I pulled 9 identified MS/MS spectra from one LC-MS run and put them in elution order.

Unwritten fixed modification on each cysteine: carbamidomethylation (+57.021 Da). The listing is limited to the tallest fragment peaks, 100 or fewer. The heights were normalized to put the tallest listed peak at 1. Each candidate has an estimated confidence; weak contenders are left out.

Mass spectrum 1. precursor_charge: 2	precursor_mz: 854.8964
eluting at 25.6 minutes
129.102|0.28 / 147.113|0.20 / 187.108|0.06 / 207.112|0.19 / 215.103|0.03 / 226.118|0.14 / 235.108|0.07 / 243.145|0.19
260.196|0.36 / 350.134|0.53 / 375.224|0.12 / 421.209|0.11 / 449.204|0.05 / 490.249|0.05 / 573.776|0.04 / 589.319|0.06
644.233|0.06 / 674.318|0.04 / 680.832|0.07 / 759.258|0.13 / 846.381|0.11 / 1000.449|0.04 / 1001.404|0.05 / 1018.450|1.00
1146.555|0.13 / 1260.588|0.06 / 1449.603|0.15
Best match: SFDVNKPGCDVDDLK (99%)
Formula: C72H113N19O27S; Bonds covered: 10 of 14; Precursor neutral mass: 1707.778 Da
Marked peaks: 129.102 y(1)-H2O; 147.113 y(1); 187.108 int(DV-CO); 207.112 a(2); 215.103 int(DV); 235.108 b(2); 243.145 int(NK); 260.196 y(2); 350.134 b(3); 375.224 y(3); 421.209 a(4); 449.204 b(4); 490.249 y(4); 573.776 y(10)^2; 589.319 y(5); 644.233 int(PGCDVD); 674.318 b(6)-NH3; 846.381 precursor-NH3^2; 1000.449 y(9)-H2O; 1018.450 y(9); 1146.555 y(10); 1260.588 y(11); 1449.603 b(13)

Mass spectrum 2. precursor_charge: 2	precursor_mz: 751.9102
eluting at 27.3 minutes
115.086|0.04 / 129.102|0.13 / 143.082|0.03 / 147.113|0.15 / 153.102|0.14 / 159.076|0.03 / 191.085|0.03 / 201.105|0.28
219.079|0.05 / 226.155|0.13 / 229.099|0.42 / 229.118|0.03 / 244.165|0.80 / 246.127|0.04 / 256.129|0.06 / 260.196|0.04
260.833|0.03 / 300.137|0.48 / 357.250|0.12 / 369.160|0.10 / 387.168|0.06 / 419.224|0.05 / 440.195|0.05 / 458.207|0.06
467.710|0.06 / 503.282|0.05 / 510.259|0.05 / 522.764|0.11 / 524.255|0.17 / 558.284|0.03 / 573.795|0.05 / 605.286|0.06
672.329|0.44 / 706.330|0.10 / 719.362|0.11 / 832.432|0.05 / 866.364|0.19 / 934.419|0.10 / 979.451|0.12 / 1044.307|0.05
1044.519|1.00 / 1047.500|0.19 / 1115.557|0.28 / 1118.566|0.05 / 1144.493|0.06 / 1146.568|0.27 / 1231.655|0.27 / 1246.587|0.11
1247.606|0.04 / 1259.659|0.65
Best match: YCVRPNSGIVLPK (90%)
Formula: C67H111N19O18S; Bonds covered: 5 of 12; Precursor neutral mass: 1501.806 Da
Marked peaks: 129.102 y(1)-H2O; 147.113 y(1); 226.155 y(2)-H2O; 244.165 y(2); 357.250 y(3); 387.168 b(6)-NH3^2; 467.710 b(8)^2; 524.255 b(9)^2; 573.795 b(10)^2; 934.419 b(8); 1047.500 b(9); 1146.568 b(10); 1231.655 a(11); 1259.659 b(11)

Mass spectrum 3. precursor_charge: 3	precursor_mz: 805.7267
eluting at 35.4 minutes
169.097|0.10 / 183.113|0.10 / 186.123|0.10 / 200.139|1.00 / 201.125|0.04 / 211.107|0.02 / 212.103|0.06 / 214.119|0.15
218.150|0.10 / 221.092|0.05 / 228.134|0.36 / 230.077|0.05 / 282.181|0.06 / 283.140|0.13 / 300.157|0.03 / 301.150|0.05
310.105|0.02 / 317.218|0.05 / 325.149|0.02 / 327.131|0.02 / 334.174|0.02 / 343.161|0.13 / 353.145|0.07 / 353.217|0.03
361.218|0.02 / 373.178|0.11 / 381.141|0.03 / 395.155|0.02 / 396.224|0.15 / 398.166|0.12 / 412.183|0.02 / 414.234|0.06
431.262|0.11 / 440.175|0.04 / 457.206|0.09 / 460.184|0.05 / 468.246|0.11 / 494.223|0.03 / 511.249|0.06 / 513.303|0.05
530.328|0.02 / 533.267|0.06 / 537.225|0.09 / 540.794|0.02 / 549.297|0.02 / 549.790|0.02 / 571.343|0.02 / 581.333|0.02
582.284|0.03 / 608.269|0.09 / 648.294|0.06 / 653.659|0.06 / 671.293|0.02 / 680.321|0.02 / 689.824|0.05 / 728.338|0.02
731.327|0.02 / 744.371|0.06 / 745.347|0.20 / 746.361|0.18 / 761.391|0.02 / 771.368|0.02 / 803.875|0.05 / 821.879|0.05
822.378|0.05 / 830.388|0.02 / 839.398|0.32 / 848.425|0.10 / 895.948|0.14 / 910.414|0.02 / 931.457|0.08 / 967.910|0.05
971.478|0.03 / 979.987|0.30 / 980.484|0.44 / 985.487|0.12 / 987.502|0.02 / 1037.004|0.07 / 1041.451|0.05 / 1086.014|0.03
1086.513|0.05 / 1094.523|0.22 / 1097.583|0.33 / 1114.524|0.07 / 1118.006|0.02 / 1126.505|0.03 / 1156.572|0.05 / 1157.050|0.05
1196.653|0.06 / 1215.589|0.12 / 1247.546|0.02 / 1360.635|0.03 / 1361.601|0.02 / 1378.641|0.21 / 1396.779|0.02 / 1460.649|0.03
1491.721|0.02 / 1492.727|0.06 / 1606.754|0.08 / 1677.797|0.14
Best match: NIDNPAIADIYTEHSCAVNVAK (99%)
Formula: C103H163N29O36S; Bonds covered: 18 of 21; Precursor neutral mass: 2414.158 Da
Marked peaks: 169.097 int(PA); 186.123 int(VN-CO); 200.139 a(2); 201.125 y(2)-NH3; 211.107 b(2)-NH3; 212.103 int(NP); 214.119 int(VN); 218.150 y(2); 228.134 b(2); 230.077 int(DN); 282.181 int(PAI); 283.140 int(NPA); 300.157 int(IAD); 317.218 y(3); 325.149 b(3)-H2O; 327.131 int(DNP); 343.161 b(3); 353.217 int(PAIA); 396.224 int(NPAI); 398.166 int(DNPA); 414.234 y(4)-NH3; 431.262 y(4); 440.175 b(4)-NH3; 457.206 b(4); 468.246 int(PAIAD); 513.303 y(5)-NH3; 530.328 y(5); 537.225 b(5)-NH3; 581.333 int(PAIADI); 608.269 b(6)-NH3; 689.824 y(12)^2; 744.371 y(7)-NH3; 746.361 y(13)^2; 761.391 y(7); 803.875 y(14)^2; 830.388 y(15)-H2O^2; 839.398 y(15)^2; 848.425 y(8); 895.948 y(16)^2; 931.457 y(17)^2; 971.478 y(18)-NH3^2; 979.987 y(18)^2; 980.484 y(18)^2 M+1; 985.487 y(9); 1037.004 y(19)^2; 1041.451 b(19)-NH3^2; 1086.014 y(20)-NH3^2; 1086.513 y(20)-NH3^2 M+1; 1094.523 y(20)^2; 1114.524 y(10); 1126.505 b(21)-NH3^2; 1215.589 y(11); 1360.635 y(12)-H2O; 1361.601 y(12)-NH3; 1378.641 y(12); 1491.721 y(13); 1606.754 y(14); 1677.797 y(15)

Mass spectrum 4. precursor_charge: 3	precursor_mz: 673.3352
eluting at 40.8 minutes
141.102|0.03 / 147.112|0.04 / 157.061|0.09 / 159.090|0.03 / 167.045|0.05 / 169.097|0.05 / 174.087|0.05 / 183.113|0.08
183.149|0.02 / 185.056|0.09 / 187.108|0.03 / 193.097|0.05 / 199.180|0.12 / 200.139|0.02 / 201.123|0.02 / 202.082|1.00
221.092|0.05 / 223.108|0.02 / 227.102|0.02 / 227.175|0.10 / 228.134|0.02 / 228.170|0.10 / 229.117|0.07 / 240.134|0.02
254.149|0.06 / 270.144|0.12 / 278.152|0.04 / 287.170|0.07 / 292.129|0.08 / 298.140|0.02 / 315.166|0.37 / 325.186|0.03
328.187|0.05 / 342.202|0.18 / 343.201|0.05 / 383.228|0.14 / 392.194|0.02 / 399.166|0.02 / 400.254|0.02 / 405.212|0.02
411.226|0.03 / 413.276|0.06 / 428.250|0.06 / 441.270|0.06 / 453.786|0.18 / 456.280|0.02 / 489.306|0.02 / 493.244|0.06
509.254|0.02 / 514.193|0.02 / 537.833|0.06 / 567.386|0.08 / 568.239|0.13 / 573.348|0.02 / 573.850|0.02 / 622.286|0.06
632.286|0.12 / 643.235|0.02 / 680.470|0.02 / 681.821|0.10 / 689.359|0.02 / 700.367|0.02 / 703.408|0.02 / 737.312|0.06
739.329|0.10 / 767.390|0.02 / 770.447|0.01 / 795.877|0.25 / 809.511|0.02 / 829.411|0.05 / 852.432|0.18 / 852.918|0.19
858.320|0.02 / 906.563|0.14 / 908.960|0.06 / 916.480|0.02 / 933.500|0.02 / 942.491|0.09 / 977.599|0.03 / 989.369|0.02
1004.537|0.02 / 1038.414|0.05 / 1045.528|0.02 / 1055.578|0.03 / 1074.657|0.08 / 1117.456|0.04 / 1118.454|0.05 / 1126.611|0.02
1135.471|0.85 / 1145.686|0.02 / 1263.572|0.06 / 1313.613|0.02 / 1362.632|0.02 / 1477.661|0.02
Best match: SNIILDVKPWDDETNMK (99%)
Formula: C88H140N22O30S; Bonds covered: 14 of 16; Precursor neutral mass: 2016.984 Da
Marked peaks: 147.112 y(1); 159.090 Imm-W; 174.087 a(2); 185.056 b(2)-NH3; 199.180 int(II-CO); 200.139 int(NI-CO); 201.123 int(LD-CO); 202.082 b(2); 227.175 int(II); 228.134 int(NI); 228.170 int(VK); 229.117 int(LD); 278.152 y(2); 287.170 a(3); 298.140 b(3)-NH3; 315.166 b(3); 328.187 int(LDV); 342.202 int(ILD); 392.194 y(3); 399.166 int(PWD); 400.254 a(4); 411.226 b(4)-NH3; 428.250 b(4); 441.270 int(ILDV); 456.280 int(LDVK); 493.244 y(4); 514.193 int(PWDD); 568.239 y(9)^2; 622.286 y(5); 632.286 y(10)^2; 643.235 int(PWDDE); 681.821 y(11)^2; 737.312 y(6); 739.329 y(12)^2; 795.877 y(13)^2; 908.960 y(15)^2; 1038.414 y(8); 1117.456 y(9)-H2O; 1118.454 y(9)-NH3; 1135.471 y(9); 1263.572 y(10); 1362.632 y(11); 1477.661 y(12)

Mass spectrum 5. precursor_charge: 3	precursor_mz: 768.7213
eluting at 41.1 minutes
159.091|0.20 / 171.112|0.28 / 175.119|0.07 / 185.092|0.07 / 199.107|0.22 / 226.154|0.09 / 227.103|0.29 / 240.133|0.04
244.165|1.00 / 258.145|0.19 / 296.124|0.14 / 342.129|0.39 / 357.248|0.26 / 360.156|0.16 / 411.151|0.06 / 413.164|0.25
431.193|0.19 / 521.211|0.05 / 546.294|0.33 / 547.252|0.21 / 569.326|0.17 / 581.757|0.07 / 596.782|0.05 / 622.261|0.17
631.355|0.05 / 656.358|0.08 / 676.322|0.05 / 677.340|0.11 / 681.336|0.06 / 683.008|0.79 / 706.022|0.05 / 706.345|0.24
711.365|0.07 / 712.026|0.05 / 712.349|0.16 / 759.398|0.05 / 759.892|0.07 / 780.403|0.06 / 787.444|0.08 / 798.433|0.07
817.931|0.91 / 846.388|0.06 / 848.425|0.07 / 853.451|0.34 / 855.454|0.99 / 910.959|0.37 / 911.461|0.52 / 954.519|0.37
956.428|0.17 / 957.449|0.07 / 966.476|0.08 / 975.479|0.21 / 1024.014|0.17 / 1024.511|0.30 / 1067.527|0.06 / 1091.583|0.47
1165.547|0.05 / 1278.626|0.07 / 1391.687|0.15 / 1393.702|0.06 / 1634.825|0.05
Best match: LGSPEDAPFDAIHVGAASPDLPK (99%)
Formula: C103H158N26O34; Bonds covered: 14 of 22; Precursor neutral mass: 2303.142 Da
Marked peaks: 171.112 b(2); 185.092 int(SP); 199.107 int(PE-CO); 226.154 y(2)-H2O; 227.103 int(PE); 240.133 b(3)-H2O; 244.165 y(2); 258.145 b(3); 342.129 int(PED); 357.248 y(3); 360.156 int(PFD); 413.164 int(PEDA); 431.193 int(DAPF); 546.294 y(11)^2; 569.326 y(5); 656.358 y(6); 681.336 int(PFDAIH); 683.008 y(20)^3; 798.433 y(8); 817.931 y(16)^2; 853.451 y(17)^2; 855.454 y(9); 910.959 y(18)^2; 911.461 y(18)^2 M+1; 954.519 y(10); 966.476 y(19)-H2O^2; 975.479 y(19)^2; 1024.014 y(20)^2; 1024.511 y(20)^2 M+1; 1067.527 y(21)^2; 1091.583 y(11)

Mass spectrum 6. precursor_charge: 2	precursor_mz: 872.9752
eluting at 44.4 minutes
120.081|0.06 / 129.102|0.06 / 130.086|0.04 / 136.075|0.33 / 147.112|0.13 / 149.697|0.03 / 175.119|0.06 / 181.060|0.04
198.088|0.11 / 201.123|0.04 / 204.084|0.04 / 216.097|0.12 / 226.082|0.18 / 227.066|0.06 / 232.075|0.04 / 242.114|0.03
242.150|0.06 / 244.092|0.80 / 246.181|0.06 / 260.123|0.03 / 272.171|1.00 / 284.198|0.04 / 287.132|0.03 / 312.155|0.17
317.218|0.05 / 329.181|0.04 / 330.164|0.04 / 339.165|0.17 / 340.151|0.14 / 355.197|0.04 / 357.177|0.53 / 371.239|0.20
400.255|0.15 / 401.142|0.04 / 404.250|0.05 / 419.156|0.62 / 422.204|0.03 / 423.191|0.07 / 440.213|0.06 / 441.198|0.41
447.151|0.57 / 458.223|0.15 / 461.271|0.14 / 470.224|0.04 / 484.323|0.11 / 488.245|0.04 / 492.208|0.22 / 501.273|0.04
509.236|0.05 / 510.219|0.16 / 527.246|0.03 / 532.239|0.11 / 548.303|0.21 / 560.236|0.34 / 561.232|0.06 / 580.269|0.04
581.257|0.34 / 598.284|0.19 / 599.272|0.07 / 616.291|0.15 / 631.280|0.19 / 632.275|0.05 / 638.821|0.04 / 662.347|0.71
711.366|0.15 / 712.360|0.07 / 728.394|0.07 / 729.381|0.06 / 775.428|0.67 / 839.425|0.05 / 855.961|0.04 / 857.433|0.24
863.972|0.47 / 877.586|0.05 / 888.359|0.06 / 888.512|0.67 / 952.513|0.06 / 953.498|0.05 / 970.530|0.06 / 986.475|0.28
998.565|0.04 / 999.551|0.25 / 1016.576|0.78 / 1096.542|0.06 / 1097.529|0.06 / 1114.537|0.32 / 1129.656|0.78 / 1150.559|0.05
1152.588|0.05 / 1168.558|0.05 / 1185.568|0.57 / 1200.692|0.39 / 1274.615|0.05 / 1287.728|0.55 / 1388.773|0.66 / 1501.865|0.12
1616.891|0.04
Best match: QDITSALQLINSGSAVK (99%)
Formula: C74H129N21O27; Bonds covered: 16 of 16; Precursor neutral mass: 1743.936 Da
Marked peaks: 129.102 y(1)-H2O; 130.086 y(1)-NH3; 147.112 y(1); 216.097 a(2); 226.082 b(2)-H2O; 227.066 b(2)-NH3; 242.114 int(TSA-H2O); 242.150 int(LQ); 244.092 b(2); 246.181 y(2); 260.123 int(TSA); 312.155 int(DIT-H2O); 317.218 y(3); 329.181 a(3); 330.164 int(DIT); 339.165 b(3)-H2O; 340.151 b(3)-NH3; 357.177 b(3); 404.250 y(4); 440.213 b(4)-H2O; 441.198 b(4)-NH3; 458.223 b(4); 461.271 y(5); 527.246 b(5)-H2O; 548.303 y(6); 598.284 b(6)-H2O; 599.272 b(6)-NH3; 616.291 b(6); 662.347 y(7); 711.366 b(7)-H2O; 712.360 b(7)-NH3; 729.381 b(7); 775.428 y(8); 839.425 b(8)-H2O; 857.433 b(8); 863.972 precursor-H2O^2; 888.512 y(9); 952.513 b(9)-H2O; 953.498 b(9)-NH3; 970.530 b(9); 998.565 y(10)-H2O; 999.551 y(10)-NH3; 1016.576 y(10); 1129.656 y(11); 1200.692 y(12); 1287.728 y(13); 1388.773 y(14); 1501.865 y(15); 1616.891 y(16)

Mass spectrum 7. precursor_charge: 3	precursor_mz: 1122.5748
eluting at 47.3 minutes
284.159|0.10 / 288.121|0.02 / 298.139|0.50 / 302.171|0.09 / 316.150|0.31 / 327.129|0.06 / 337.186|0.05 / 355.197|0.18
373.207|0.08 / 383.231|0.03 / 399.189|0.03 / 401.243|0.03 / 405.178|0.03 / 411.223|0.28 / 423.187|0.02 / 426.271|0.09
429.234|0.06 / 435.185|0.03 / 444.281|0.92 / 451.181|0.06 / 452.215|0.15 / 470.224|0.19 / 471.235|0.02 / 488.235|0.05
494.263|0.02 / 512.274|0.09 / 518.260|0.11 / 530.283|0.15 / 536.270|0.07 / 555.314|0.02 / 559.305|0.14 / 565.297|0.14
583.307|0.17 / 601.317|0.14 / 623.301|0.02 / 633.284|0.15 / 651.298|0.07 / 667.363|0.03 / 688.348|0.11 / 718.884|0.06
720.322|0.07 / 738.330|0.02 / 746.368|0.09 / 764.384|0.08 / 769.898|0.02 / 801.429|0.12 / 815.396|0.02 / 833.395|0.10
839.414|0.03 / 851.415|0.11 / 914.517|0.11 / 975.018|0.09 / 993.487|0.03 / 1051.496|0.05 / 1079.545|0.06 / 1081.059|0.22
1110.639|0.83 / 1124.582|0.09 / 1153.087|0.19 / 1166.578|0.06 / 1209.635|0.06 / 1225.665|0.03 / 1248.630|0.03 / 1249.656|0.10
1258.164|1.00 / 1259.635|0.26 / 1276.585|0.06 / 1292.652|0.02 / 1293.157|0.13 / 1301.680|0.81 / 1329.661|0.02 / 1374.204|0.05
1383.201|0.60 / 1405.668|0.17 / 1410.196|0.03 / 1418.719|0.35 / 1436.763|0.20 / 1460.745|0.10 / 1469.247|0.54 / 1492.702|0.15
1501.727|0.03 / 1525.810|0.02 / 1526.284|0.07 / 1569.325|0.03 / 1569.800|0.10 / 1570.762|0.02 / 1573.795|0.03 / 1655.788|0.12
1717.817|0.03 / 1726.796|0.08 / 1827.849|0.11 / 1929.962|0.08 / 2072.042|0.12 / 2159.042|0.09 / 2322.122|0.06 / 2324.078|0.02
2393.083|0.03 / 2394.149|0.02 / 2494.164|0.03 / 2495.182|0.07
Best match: DISITAYSPLGSPDRPSATPNDPVLLEDPTVK (99%)
Formula: C148H237N37O52; Bonds covered: 21 of 31; Precursor neutral mass: 3364.703 Da
Marked peaks: 284.159 int(SIT-H2O); 298.139 b(3)-H2O; 302.171 int(SIT); 316.150 b(3); 327.129 int(PND); 355.197 int(SPLG); 373.207 int(SITA); 401.243 a(4); 411.223 b(4)-H2O; 423.187 int(TAYS); 426.271 y(4)-H2O; 429.234 b(4); 444.281 y(4); 512.274 b(5)-H2O; 530.283 b(5); 559.305 y(5); 583.307 b(6)-H2O; 601.317 b(6); 667.363 int(PVLLED); 688.348 y(6); 718.884 y(13)^2; 746.368 b(7)-H2O; 764.384 b(7); 801.429 y(7); 833.395 b(8)-H2O; 851.415 b(8); 914.517 y(8); 975.018 y(18)^2; 1081.059 y(20)^2; 1110.639 y(10); 1124.582 y(21)^2; 1153.087 y(22)^2; 1209.635 y(23)^2; 1225.665 y(11); 1249.656 y(24)-NH3^2; 1258.164 y(24)^2; 1292.652 y(25)-H2O^2; 1293.157 y(25)-NH3^2; 1301.680 y(25)^2; 1374.204 y(26)-H2O^2; 1383.201 y(26)^2; 1410.196 y(27)-NH3^2; 1418.719 y(27)^2; 1436.763 y(13); 1460.745 y(28)-NH3^2; 1469.247 y(28)^2; 1501.727 b(29)-NH3^2; 1569.325 y(30)^2; 1573.795 b(15); 1929.962 b(19)

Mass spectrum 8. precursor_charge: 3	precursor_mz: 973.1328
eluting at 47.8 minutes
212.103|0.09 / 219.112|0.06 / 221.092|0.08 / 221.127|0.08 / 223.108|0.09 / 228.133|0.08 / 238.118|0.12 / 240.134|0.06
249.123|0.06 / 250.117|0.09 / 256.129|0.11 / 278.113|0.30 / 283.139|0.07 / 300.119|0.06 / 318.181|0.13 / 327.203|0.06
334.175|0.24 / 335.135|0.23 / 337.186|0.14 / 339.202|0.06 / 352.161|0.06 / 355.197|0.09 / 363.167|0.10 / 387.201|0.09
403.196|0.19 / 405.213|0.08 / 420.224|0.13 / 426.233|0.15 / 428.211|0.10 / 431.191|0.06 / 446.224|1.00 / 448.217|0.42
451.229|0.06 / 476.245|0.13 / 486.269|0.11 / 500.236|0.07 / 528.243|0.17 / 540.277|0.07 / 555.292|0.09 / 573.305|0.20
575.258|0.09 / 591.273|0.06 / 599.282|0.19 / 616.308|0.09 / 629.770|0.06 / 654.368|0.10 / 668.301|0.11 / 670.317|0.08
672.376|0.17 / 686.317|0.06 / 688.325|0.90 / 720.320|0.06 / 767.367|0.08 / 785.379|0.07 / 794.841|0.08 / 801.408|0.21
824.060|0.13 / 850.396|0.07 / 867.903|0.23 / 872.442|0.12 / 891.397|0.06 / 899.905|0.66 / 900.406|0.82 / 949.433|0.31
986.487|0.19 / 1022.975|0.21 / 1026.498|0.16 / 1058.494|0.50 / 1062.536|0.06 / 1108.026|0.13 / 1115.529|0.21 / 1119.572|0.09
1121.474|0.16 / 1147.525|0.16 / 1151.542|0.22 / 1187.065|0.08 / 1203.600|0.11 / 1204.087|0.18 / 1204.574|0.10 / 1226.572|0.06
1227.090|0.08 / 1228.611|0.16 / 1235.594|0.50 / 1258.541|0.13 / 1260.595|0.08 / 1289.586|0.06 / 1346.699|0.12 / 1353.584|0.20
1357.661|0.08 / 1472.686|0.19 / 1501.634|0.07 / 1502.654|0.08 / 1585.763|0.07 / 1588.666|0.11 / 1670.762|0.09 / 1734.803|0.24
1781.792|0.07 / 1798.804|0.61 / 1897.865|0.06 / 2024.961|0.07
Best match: IGYNPASVAFVPISGWHGDNM[Oxidation]LEPSDK (99%)
Formula: C131H193N33O41S; Bonds covered: 16 of 26; Precursor neutral mass: 2916.377 Da
Marked peaks: 212.103 int(NP); 219.112 int(AF); 221.092 int(GY); 238.118 int(PAS-H2O); 250.117 int(YN-CO); 256.129 int(PAS); 278.113 int(YN); 283.139 int(NPA); 300.119 int(PSD); 318.181 int(VAF); 334.175 b(3); 335.135 int(GYN); 355.197 int(PASV); 405.213 int(SVAF); 420.224 a(4); 426.233 int(PASVA); 428.211 y(4)-H2O; 431.191 b(4)-NH3; 446.224 y(4); 448.217 b(4); 528.243 b(5)-NH3; 573.305 int(PASVAF); 599.282 b(6)-NH3; 616.308 b(6); 629.770 y(11)^2; 686.317 b(7)-NH3; 785.379 b(8)-NH3; 794.841 y(14)^2; 867.903 y(16)-CH4SO^2; 891.397 y(16)-NH3^2; 899.905 y(16)^2; 900.406 y(16)^2 M+1; 949.433 y(8); 1022.975 y(18)^2; 1026.498 y(19)-CH4SO^2; 1058.494 y(19)^2; 1108.026 y(20)^2; 1115.529 b(21)^2; 1119.572 b(11); 1121.474 y(10); 1151.542 y(21)^2; 1187.065 y(22)^2; 1226.572 y(23)-H2O^2; 1235.594 y(23)^2; 1258.541 y(11); 1501.634 y(13); 1588.666 y(14); 1734.803 y(16)-CH4SO; 1781.792 y(16)-NH3; 1798.804 y(16); 1897.865 y(17)

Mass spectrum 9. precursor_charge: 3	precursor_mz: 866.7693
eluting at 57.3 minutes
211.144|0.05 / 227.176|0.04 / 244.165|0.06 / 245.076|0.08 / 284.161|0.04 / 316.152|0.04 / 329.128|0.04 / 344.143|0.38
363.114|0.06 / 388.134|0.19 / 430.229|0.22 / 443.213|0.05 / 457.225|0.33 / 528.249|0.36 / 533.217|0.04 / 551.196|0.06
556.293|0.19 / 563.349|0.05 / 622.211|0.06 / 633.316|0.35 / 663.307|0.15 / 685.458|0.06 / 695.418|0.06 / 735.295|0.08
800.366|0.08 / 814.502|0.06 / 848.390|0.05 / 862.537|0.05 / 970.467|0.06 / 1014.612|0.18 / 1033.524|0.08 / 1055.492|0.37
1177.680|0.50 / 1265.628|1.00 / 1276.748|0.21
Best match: MACCVLLATLSIPLPSAHPEFDR (90%)
Formula: C114H184N30O33S3; Bonds covered: 8 of 22; Precursor neutral mass: 2597.286 Da
Marked peaks: 211.144 int(IP); 227.176 int(LL); 363.114 b(3); 528.249 y(9)^2; 533.217 int(CCVL); 622.211 b(5); 633.316 y(11)^2; 663.307 y(5); 735.295 b(6); 800.366 y(6); 848.390 b(7); 1055.492 y(9); 1265.628 y(11)

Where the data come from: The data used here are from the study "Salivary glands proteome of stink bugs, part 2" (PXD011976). Organism of origin: Nezara viridula. Cleaved with trypsin. Data acquired on Q Exactive Plus.